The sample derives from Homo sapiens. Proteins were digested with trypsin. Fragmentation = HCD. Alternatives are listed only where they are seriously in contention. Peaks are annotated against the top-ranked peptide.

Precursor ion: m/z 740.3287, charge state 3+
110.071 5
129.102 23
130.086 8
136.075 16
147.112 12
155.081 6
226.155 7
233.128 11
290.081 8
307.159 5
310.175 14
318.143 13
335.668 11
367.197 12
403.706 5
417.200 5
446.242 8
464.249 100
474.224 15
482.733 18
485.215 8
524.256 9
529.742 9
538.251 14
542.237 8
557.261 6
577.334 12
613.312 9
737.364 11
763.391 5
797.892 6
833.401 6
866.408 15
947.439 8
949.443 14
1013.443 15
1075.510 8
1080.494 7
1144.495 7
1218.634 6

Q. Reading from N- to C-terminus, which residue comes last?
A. Lysine, written K.

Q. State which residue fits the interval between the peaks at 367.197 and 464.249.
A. Gap: 97.052 | Match: proline (P) | Residue mass: 97.053

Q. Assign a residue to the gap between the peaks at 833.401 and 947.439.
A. The distance between the peaks is 114.038, which fits the residue mass of asparagine (N), 114.043.

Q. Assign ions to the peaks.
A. y1 147.11; y2 310.18; y3 367.20; y4 464.25; y5 577.33; y6 737.36; y7 866.41; y8 1013.44; y9 1144.50; b2 226.16; b5 613.31; b5++ 307.16; b6++ 335.67; b7 833.40; b7++ 417.20; b8 947.44; b8++ 474.22; b9++ 538.25; y1-H2O 129.10; y1-NH3 130.09; y4-H2O 446.24; y8-CH4SO 949.44; b9-NH3++ 529.74; internal PG 155.08; internal EC[+57.0215] 290.08; internal PGY 318.14; internal PSYH 485.22; internal PSYHG 542.24; immonium H 110.07; immonium Y 136.08

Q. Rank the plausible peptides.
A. KPSYHGYNQMM[+15.9949]EC[+57.0215]LPGYK, very likely